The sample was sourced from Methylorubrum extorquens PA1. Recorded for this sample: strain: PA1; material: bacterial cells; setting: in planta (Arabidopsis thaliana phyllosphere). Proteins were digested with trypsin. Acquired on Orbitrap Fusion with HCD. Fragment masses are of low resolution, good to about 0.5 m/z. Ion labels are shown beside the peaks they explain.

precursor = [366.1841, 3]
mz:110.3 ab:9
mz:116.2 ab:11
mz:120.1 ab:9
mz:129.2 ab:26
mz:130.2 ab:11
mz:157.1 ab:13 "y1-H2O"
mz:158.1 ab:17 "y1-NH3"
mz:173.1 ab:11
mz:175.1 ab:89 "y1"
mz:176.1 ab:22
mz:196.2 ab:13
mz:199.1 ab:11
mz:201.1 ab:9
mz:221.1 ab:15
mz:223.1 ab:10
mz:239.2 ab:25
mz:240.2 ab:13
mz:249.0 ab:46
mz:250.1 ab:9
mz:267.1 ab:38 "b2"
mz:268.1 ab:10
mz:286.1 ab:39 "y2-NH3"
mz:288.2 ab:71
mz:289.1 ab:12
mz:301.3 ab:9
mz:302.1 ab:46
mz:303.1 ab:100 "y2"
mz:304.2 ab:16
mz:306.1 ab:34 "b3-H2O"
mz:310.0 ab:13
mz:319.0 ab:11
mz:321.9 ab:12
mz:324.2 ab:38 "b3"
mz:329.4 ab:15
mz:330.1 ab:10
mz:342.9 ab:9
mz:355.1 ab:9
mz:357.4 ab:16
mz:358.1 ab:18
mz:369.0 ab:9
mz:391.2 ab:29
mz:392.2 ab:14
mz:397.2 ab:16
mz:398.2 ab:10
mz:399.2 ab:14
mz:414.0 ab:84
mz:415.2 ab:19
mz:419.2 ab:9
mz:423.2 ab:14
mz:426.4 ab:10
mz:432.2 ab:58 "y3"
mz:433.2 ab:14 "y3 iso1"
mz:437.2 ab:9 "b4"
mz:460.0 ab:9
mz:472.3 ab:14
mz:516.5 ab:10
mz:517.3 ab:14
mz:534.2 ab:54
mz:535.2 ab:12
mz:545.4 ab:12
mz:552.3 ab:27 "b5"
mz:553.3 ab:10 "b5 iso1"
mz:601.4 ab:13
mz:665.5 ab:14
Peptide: EHGLDLEQR
Reliability: high, 99%
Alternative assignments: none in contention
Formula: C45H73N15O17 | Backbone bonds with an ion: 7 of 8